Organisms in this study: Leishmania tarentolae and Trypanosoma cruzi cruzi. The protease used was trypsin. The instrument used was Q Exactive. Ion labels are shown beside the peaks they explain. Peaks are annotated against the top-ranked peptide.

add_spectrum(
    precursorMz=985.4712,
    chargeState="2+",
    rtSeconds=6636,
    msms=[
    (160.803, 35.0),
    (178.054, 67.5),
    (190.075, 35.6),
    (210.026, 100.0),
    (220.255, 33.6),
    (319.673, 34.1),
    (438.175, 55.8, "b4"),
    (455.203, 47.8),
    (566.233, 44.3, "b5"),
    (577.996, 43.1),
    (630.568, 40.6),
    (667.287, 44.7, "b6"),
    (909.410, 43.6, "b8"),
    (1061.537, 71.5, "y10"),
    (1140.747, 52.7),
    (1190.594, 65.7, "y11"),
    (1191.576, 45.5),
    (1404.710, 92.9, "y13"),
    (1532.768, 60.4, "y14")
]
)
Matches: {"DGQHQTLEADALLC(+57.02)SVGR": "90%"}
Mods: carbamidomethylation on C14
Chemical formula: C80H132N26O30S
Protein: Dihydrolipoyl dehydrogenase (LtaPh_3235200, A0A640KRD1)
Location: 266-283
Measured neutral mass: 1968.928 Da
Order not shown by the fragments: D1-H4, A9-R18